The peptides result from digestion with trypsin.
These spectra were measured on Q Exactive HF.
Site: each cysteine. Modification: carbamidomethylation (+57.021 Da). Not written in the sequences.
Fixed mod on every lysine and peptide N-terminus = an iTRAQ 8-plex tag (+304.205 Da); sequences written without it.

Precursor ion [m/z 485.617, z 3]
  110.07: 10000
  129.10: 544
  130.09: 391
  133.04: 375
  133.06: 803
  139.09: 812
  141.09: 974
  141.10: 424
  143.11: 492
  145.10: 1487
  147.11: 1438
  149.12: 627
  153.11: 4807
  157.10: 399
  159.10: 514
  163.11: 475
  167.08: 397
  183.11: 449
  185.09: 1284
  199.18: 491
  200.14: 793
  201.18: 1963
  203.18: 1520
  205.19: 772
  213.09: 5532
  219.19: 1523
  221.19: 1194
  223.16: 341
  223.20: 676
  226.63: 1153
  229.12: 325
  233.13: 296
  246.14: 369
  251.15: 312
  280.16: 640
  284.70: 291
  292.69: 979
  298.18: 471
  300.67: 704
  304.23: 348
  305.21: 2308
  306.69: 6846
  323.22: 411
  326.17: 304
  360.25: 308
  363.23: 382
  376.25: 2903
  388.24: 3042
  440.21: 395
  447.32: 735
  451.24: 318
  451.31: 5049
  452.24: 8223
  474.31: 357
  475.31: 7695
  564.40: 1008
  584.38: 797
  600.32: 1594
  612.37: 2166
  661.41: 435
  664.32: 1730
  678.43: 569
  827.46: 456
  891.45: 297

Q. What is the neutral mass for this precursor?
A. The m/z less the proton mass (1.00728), all multiplied by 3, is 1453.829 Da.

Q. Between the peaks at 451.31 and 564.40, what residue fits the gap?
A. A gap of 113.09 fits leucine or isoleucine (L/I), residue mass 113.08.

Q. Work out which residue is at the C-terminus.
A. That is lysine (K).

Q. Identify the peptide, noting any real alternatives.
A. M[Oxidation]PDINIK
Chance of being right: 0.98
Competing matches: nothing close

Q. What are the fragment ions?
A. 305.21 whole tag; 451.31 y1; 452.24 b1; 564.40 y2; 600.32 b3-CH4SO; 661.41 y3-NH3; 664.32 b3; 678.43 y3; 891.45 b5

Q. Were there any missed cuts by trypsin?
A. Zero.

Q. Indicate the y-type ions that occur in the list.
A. y1, y2 and y3.

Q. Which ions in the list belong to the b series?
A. b1, b3 and b5.